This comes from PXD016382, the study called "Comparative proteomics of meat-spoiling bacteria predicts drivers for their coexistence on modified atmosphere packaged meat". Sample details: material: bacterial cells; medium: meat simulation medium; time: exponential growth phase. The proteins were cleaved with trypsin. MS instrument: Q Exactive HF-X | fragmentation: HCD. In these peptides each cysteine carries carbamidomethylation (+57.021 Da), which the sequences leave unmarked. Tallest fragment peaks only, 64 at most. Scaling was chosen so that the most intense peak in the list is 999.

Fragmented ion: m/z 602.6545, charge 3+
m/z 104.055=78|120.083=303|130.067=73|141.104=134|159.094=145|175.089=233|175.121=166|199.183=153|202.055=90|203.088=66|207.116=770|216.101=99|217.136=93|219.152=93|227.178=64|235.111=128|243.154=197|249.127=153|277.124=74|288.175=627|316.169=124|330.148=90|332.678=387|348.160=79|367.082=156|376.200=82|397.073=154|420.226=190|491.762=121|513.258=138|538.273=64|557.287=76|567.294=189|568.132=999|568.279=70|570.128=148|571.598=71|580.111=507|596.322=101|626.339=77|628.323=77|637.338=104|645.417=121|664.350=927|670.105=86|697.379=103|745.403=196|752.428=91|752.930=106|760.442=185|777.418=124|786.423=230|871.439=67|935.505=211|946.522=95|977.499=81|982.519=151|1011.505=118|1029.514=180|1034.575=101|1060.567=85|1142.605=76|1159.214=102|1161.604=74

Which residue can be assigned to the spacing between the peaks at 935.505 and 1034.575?
The observed gap, 99.070, agrees with the residue mass of valine (V), 99.068.

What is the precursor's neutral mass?
1804.942 Da, where the mass equals 3 times (m/z − 1.00728).

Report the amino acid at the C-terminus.
Arginine [R].

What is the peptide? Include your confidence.
#1 SFGTLEHVSAIPFSSAR [near certain]

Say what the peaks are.
120.083 = Imm-F, 175.121 = y1, 207.116 = a2, 235.111 = b2, 316.169 = y3-NH3, 332.678 = y6++, 420.226 = y4, 567.294 = y5, 664.350 = y6, 777.418 = y15-H2O++, 786.423 = y15++, 871.439 = b8, 935.505 = y9, 1011.505 = b10-H2O, 1029.514 = b10, 1034.575 = y10, 1142.605 = b11

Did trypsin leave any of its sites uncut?
None present.

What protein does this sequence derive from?
P-type Ca(2+) transporter (RAK27_13130, A0AAW9K151, Carnobacterium maltaromaticum), residues 418 to 434.